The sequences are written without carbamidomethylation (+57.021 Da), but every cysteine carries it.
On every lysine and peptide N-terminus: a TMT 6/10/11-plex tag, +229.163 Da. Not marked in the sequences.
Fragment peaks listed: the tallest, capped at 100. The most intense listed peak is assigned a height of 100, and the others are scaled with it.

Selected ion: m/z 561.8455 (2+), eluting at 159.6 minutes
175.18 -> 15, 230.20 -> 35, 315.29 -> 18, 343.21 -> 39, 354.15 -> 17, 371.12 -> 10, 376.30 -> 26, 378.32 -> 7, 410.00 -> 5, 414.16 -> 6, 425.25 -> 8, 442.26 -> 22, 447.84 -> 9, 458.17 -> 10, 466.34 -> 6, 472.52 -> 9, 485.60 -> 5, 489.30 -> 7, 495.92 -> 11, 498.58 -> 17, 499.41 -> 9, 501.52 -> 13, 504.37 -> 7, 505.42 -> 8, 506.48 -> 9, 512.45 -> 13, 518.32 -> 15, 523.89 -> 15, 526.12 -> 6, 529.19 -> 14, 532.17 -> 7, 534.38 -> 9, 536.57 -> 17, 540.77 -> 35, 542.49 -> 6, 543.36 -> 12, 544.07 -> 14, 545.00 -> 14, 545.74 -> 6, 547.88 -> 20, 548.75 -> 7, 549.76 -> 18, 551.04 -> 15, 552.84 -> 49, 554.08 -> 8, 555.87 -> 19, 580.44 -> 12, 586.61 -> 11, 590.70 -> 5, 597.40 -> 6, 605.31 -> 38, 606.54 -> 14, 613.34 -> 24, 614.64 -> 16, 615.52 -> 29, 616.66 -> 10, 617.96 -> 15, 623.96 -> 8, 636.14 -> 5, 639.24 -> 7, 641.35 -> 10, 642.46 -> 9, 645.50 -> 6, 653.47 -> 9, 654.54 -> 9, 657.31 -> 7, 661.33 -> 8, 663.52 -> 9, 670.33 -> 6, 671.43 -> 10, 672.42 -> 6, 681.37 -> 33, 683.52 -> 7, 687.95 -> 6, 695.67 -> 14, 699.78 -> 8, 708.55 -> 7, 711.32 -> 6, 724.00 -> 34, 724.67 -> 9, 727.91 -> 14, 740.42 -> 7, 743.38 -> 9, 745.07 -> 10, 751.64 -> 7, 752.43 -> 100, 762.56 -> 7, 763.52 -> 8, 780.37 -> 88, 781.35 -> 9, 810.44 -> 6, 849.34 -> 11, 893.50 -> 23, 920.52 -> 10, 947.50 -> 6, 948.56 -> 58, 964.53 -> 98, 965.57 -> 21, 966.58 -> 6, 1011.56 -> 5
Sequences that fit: {"IVYFPVR": "99%"}
Mods: only the fixed ones; Calculated mass: 1121.6800 Da; Share of listed intensity explained: 33%; Measured neutral mass: 1121.676 Da
Labelled peaks: y1 = 175.18; a1 = 315.29; b1 = 343.21; y3-NH3 = 354.15; y3 = 371.12; b2 = 442.26; y4 = 518.32; prec-H2O 2+ = 552.84; b3 = 605.31; y5 = 681.37; b4 = 752.43; y6 = 780.37; y6 M+1 = 781.35; b6 = 948.56

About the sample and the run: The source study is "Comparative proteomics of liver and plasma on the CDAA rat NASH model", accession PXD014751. The analysed material came from Rattus norvegicus. Conditions of this sample: strain: Han Wistar (RjHan:WI); time: 12 weeks on diet; diet: CDAA and CSAA animals mixed in one TMT plex. The peptides come from proteins digested with trypsin. Spectra were recorded on Orbitrap Fusion Lumos using CID fragmentation. Fragment tolerance: 0.5 m/z.